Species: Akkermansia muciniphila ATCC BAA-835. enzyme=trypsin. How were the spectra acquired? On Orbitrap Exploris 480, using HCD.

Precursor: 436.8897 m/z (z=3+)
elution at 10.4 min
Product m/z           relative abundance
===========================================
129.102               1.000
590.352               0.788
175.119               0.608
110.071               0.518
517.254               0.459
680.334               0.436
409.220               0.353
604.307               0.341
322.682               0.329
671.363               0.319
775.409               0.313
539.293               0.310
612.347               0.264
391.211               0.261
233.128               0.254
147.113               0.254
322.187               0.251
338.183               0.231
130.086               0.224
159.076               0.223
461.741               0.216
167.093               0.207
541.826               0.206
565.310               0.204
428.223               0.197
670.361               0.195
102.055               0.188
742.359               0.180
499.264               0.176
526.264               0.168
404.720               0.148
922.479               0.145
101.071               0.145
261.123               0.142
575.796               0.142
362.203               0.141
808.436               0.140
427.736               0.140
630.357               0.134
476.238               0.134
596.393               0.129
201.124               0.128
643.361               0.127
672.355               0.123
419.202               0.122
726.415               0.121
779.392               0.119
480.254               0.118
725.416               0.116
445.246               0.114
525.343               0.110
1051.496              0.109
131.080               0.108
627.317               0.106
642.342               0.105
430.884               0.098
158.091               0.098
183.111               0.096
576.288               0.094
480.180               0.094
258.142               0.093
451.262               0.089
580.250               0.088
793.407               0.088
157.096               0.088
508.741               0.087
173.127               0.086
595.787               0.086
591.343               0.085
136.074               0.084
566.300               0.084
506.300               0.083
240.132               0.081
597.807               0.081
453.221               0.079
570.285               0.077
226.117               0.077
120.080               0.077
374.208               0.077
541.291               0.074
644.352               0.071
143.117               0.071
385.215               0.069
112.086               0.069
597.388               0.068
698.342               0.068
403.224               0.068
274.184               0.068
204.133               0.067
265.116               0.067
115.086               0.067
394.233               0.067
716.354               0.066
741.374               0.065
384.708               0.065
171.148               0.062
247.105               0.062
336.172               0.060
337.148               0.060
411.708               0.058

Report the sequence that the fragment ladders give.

Neutral precursor mass: 1307.647 Da, from m/z 436.8897 at charge 3+.

Series: y; read from: C-terminus; start: water plus a proton (19.018):
y1 175.119: +156.101 = R
y2 338.183: +163.064 = Y
y3 451.262: +113.079 = L/I
y4 565.310: +114.048 = N
y5 680.334: +115.024 = D
y6 808.436: +128.102 = K
y7 922.479: +114.043 = N
From the last y ion to the whole peptide (MH+): 386.18 = residues left unassigned

b ladder, read from the N-terminal end, beginning with a proton (1.007):
b2 159.076: +158.069 = a gap (could be A + S, or G + T, in either order)
b3 258.142: +99.066 = V

Joining the ladders at b 258.142 and y 922.479: 129.04 = E

These steps get as far as [158.069 Da]VENKDNLYR, leaving the gaps open. Leu and Ile weigh the same, so both are written L.

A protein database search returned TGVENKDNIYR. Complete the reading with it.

158.069 Da is TG, whose residues add up to 158.069.
Its calculated mass is 1307.647 Da, and the precursor gives 1307.647.

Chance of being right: 0.99
Peak assignments: imm. E 102.06 | imm. R-NH3 112.09 | a2+ 131.08 | imm. Y 136.07 | y1-NH3+ 158.09 | b2+ 159.08 | y1+ 175.12 | b3-H2O+ 240.13 | b3+ 258.14 | y2+ 338.18 | y6++ 404.72 | precursor-H2O+++ 430.88 | y3+ 451.26 | y7-NH3++ 453.22 | y7++ 461.74 | y8-H2O++ 517.25 | y8++ 526.26 | y4+ 565.31 | y9++ 575.80 | y10-NH3++ 595.79 | y10++ 604.31 | y5+ 680.33 | y6+ 808.44 | y7+ 922.48